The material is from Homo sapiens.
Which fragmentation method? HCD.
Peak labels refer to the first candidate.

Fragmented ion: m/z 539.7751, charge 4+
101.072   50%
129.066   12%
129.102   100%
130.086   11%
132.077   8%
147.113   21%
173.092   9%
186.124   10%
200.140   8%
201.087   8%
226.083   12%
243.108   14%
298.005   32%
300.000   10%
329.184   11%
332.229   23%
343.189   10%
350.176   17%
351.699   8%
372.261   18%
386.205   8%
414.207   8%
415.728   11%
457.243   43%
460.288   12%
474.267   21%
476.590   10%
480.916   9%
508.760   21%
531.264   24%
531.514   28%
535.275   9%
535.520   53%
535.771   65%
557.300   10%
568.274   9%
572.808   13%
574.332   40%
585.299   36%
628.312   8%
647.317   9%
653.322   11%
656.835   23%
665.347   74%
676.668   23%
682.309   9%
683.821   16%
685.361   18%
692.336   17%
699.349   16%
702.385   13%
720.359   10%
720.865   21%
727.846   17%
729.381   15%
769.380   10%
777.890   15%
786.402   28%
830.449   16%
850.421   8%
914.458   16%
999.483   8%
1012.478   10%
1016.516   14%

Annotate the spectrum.
immonium Q 101.072; int GA 129.066; y1-18 129.102; y1-17 130.086; y1 147.113; int AE-28 173.092; int KG 186.124; b2 200.140; int AE 201.087; int QN 243.108; b3 329.184; y3 332.229; y6-17(2+) 343.189; b7(2+) 350.176; y6(2+) 351.699; b4 386.205; b8(2+) 414.207; y8(2+) 415.728; b5 457.243; y4 460.288; y10(2+) 508.760; parent-18(4+) 535.275; parent-17(4+) 535.520; parent-17(4+) iso1 535.771; y5-17 557.300; b6-17 568.274; y11(2+) 572.808; y5 574.332; b6 585.299; y13-17(2+) 656.835; y13(2+) 665.347; y20(3+) 676.668; b7-17 682.309; b14-17(2+) 683.821; y6-17 685.361; b14(2+) 692.336; b7 699.349; y6 702.385; y14-17(2+) 720.865; y14(2+) 729.381; y15-17(2+) 777.890; y15(2+) 786.402; y8 830.449; y16(2+) 850.421; y18(2+) 914.458; y10-17 999.483; b10 1012.478; y10 1016.516

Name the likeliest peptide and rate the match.
  KAEGAQNQGQKGEGAQNQGKK	0.99